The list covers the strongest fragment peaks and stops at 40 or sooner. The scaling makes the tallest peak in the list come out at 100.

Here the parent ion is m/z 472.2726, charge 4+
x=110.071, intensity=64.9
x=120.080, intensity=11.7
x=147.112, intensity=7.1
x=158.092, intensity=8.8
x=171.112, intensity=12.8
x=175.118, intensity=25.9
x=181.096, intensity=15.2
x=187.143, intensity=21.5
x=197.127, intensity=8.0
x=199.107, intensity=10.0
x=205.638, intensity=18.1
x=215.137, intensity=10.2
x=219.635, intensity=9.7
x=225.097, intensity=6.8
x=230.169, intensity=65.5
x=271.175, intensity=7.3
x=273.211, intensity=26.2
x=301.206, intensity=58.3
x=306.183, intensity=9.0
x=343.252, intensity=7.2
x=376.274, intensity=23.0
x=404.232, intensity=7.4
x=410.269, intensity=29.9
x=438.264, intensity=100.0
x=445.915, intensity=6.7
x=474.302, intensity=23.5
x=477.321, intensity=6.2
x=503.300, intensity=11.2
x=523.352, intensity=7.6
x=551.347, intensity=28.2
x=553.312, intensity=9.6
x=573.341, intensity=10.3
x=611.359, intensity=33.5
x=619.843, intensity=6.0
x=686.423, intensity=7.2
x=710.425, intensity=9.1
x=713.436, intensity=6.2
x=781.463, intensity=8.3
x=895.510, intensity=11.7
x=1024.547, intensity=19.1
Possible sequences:
- [TMT6plex]-AHLPTIENAVHSVLR - high, 99%
Mods: a TMT 6/10/11-plex tag on the N-terminus | Monoisotopic mass: 1885.0737 Da | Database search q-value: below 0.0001 | Observed mass: 1885.061 Da | Residues whose order the peaks leave open: T5-I6, S12-L14
Assigned peaks: 438.264 = b2, 230.169 = whole tag, 110.071 = immonium H, 301.206 = b1, 611.359 = y5, 410.269 = a2, 551.347 = b3, 273.211 = a1, 175.118 = y1, 474.302 = y4, 187.143 = int TI-CO, 1024.547 = y9, 181.096 = int PT-H2O, 171.112 = int AV, 895.510 = y8, 215.137 = int TI, 199.107 = int PT, 219.635 = b2 2+, 553.312 = b8 2+, 710.425 = y6, 306.183 = y5 2+, 158.092 = y1-NH3, 781.463 = y7, 197.127 = int TI-H2O, 523.352 = a3, 271.175 = y2-NH3, 225.097 = int HS, 445.915 = y12 3+, 619.843 = y11 2+

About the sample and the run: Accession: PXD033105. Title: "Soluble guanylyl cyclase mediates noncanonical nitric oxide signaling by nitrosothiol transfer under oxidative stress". The study covers Mus musculus and Rattus norvegicus. Digested with trypsin. MS instrument: Q Exactive HF.